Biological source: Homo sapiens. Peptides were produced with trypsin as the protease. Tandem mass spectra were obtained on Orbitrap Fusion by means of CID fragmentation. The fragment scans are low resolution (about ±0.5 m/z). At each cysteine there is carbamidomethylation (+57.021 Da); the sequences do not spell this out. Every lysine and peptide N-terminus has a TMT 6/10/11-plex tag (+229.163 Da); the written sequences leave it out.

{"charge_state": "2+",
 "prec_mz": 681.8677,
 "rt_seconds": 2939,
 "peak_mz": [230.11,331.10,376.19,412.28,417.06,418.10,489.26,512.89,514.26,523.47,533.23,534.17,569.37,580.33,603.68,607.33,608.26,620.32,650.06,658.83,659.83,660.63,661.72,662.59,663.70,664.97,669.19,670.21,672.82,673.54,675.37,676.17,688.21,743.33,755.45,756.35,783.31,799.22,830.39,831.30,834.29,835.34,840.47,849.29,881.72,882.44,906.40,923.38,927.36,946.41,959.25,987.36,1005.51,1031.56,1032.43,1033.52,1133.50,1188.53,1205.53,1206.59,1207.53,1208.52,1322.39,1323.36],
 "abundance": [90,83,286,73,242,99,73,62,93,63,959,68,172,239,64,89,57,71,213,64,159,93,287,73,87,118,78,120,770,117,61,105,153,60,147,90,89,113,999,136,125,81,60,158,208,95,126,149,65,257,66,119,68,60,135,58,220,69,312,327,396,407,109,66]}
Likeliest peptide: TSDSYGFK - 99%
PTMs: only the fixed ones | Formula: C56[13C]8H97N11[15N]2O19 | Bond coverage: 6 of 7 | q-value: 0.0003 | Source protein: Receptor-type tyrosine-protein phosphatase kappa (PTPRK, Q15262)
What each peak is: 331.10: b1, 376.19: y1, 523.47: y2, 533.23: b3, 534.17: b3 isotope, 580.33: y3, 620.32: b4, 672.82: precursor-H2O++, 743.33: y4, 783.31: b5, 830.39: y5, 831.30: y5 isotope, 840.47: b6, 927.36: y6-H2O, 987.36: b7, 1032.43: y7, 1033.52: y7 isotope